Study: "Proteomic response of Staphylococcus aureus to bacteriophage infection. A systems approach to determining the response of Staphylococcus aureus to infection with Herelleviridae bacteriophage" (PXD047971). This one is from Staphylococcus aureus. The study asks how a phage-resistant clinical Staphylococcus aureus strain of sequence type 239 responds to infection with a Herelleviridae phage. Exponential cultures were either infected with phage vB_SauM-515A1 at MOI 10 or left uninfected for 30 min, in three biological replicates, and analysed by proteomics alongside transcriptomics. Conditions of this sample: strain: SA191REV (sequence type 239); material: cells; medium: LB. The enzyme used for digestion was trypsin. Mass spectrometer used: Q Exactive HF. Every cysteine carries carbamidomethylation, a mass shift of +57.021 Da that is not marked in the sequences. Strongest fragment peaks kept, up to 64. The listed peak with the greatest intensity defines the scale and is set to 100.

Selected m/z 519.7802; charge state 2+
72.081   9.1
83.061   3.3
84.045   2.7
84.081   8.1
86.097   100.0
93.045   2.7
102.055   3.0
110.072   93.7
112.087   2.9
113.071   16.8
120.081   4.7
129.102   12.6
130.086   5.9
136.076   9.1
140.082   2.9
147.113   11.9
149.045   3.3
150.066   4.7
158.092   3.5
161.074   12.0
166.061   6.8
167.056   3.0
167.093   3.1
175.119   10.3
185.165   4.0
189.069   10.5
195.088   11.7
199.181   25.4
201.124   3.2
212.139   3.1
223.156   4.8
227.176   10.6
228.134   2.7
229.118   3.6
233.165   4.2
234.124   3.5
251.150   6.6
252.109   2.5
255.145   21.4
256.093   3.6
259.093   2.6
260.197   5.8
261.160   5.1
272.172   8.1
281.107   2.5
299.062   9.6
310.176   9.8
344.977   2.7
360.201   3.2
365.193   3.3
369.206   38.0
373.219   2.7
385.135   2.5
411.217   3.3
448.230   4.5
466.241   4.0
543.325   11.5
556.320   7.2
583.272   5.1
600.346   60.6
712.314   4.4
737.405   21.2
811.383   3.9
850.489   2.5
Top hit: GMIHGGLTPR 99%
Mods: none; Chemical formula: C44H75N15O12S; Precursor mass error: +1.7 ppm; Intensity explained: 64%; Cleavages seen: 7 of 9; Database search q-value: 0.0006; Protein: DEAD-box ATP-dependent RNA helicase CshB (cshB, A0A6G4Q2H8); Protein's organism: Staphylococcus aureus; Observed mass: 1037.546 Da; Order not shown by the fragments: G1-M2, G6-L7
Peak identities: 86.10 [imm L/I]; 110.07 [imm H]; 112.09 [imm R-NH3]; 158.09 [y1-NH3]; 161.07 [a2]; 167.09 [internal HG-CO]; 175.12 [y1]; 189.07 [b2]; 195.09 [internal HG]; 223.16 [internal IH-CO]; 228.13 [internal GGL]; 251.15 [internal IH]; 252.11 [internal HGG]; 255.15 [y2-NH3]; 272.17 [y2]; 360.20 [y7-H2O++]; 365.19 [internal IHGG]; 369.21 [y7++]; 373.22 [y3]; 543.33 [y5]; 600.35 [y6]; 737.41 [y7]; 850.49 [y8]